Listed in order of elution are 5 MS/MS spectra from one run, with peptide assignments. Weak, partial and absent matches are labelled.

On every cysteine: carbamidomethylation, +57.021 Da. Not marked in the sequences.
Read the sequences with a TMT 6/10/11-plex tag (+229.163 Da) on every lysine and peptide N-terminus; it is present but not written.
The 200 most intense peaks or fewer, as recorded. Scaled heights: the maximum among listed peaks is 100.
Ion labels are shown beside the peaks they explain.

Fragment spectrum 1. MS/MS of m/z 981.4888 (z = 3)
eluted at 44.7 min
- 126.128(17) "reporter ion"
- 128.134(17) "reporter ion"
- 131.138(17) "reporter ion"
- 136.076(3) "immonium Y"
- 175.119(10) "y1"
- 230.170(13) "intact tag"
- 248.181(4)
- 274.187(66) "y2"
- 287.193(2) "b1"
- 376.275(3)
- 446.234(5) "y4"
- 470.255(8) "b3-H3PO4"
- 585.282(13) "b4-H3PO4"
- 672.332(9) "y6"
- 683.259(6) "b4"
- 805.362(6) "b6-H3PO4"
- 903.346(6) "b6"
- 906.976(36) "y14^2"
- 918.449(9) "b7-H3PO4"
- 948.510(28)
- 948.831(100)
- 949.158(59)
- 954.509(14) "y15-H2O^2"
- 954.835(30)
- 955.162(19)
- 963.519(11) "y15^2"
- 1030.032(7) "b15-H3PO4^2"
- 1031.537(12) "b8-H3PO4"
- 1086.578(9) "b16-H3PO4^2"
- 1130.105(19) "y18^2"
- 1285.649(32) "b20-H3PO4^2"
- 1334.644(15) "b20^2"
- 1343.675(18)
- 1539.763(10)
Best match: GNS[Phospho]DGYIIPINKEGCIPEGDVR selected as M+1 (99%)
Share of listed intensity explained: 57%
Order taken from the database: N2-D4, G5-Y6, P9-I16, P17-E18, G19-D20

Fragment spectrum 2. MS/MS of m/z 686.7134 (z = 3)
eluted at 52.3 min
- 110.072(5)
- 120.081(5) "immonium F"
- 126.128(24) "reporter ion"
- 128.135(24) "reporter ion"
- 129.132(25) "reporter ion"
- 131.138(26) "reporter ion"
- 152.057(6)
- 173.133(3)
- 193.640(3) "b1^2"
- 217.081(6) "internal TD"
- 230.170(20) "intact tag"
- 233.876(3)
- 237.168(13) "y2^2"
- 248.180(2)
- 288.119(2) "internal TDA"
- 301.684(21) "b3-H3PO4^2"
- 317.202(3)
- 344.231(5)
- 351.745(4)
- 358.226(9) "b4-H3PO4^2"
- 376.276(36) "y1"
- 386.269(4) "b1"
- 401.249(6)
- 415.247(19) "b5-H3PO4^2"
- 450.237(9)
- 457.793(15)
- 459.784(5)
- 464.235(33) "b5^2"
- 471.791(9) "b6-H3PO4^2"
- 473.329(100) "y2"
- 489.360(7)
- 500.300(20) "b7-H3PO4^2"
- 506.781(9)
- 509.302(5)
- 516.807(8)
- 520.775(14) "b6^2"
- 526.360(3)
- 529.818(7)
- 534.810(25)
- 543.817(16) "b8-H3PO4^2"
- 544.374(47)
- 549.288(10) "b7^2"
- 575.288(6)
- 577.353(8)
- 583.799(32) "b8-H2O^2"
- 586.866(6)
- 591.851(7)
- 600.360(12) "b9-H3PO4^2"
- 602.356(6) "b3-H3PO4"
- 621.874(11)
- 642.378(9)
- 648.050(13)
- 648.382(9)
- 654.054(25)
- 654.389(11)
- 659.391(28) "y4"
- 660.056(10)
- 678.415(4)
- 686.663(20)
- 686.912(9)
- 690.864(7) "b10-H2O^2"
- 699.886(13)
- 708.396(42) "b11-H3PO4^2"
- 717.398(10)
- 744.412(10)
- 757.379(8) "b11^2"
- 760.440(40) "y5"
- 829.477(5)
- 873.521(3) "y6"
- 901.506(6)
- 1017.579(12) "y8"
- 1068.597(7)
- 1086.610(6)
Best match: RFS[Phospho]LNLGSITDAPK selected as M+1 (99%)
Share of listed intensity explained: 62%
Order taken from the database: F2-N5

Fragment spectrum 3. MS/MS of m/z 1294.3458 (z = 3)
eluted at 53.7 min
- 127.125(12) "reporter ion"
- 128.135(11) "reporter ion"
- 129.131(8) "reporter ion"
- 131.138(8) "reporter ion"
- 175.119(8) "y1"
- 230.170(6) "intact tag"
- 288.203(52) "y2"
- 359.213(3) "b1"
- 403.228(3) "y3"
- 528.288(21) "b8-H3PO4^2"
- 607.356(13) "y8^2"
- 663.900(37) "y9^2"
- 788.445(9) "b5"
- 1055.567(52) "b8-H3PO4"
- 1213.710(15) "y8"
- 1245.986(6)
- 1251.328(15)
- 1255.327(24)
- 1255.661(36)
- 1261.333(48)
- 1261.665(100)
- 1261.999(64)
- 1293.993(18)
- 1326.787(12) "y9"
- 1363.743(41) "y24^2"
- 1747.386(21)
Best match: EVSSRPST[Phospho]PGLSVVSGISATSEDIPNKIEDLR selected as M+2 (85%) or something else (15%)
Share of listed intensity explained: 48%
Order taken from the database: V2-R5, P6-T8, P9-D23, P25-E29

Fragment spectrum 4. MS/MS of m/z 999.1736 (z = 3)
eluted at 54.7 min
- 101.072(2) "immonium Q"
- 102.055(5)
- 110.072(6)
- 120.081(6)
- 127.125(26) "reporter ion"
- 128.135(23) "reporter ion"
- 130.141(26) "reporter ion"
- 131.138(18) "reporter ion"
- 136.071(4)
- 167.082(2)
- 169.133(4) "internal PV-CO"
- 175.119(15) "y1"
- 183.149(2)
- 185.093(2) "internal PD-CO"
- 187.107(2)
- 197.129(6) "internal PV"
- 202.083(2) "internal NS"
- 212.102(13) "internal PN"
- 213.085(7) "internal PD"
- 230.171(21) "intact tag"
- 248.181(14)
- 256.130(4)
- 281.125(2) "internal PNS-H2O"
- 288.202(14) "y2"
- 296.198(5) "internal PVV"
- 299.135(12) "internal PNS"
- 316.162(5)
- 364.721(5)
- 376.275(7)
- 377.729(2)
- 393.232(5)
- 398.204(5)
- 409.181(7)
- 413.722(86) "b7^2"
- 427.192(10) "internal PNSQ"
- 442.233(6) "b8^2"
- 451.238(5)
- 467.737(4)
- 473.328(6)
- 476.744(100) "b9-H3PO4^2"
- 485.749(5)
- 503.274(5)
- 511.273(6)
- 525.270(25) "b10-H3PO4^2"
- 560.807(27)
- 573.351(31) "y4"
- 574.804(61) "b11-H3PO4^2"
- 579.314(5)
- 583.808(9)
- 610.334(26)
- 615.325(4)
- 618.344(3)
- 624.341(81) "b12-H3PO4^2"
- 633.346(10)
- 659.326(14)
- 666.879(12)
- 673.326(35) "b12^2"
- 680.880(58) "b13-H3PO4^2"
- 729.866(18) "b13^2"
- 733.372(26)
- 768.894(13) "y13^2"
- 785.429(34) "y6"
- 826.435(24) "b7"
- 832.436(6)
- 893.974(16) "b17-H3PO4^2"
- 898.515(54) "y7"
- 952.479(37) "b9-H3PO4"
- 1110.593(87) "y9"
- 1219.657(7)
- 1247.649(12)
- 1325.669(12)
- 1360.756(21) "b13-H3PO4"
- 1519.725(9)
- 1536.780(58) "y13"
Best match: GRGGPGDGS[Phospho]PVVLPNSQPDLPDVWLR selected as M+1 (99%)
Share of listed intensity explained: 78%
Order taken from the database: G1-D7, S9-V12, P14-Q17, P18-D19, P21-D22, V23-W24

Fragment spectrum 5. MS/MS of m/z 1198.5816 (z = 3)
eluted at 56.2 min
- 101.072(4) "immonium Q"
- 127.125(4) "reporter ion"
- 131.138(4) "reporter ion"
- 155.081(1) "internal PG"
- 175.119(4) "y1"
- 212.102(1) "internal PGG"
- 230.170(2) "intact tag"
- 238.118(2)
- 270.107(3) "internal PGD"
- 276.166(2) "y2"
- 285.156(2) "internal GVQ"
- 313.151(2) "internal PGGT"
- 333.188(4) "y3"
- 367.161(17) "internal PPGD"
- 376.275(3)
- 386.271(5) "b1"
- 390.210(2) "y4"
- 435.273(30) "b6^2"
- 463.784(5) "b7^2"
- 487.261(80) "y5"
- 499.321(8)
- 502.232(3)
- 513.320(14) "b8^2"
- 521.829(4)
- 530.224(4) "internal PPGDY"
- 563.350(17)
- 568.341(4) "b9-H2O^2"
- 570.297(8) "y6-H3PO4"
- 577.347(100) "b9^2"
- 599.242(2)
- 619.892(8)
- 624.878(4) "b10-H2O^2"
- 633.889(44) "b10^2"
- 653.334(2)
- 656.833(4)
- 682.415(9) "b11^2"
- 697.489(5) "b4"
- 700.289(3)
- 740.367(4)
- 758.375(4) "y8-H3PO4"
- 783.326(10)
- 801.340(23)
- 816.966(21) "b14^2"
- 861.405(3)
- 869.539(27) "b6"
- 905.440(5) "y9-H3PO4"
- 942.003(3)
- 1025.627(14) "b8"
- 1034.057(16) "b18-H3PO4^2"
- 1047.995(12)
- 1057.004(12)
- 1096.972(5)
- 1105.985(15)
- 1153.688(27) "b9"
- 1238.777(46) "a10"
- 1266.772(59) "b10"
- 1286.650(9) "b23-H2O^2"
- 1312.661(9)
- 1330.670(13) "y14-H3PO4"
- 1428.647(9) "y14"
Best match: RVVLGDGVQLPPGDYSTT[Phospho]PGGTLFSTT[Phospho]PGGTR selected as M+1 (75%) or RVVLGDGVQLPPGDYS[Phospho]TTPGGTLFSTT[Phospho]PGGTR selected as M+1 (10%) or RVVLGDGVQLPPGDYST[Phospho]TPGGTLFSTT[Phospho]PGGTR selected as M+1 (5%)
The peaks do not settle the modification site.

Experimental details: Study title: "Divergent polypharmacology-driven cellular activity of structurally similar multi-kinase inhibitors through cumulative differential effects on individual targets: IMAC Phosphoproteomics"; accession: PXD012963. Species of origin: Homo sapiens. H1155 cells treated 3 h with 1 µM drug or DMSO; TMT 6-plex labelling, basic pH reversed-phase fractionation into 12 fractions, IMAC phosphopeptide enrichment; nano C18 LC, 120 min gradient, Q Exactive Plus data-dependent MS/MS. Sample conditions: strain: NCI-H1155; material: cells; health: lung cancer cell line; dose: 1 µM; time: 3 h; extract: IMAC phosphopeptide enrichment; tmt channels: DMSO vehicle, foretinib, cabozantinib (duplicates each). The digest was prepared with trypsin.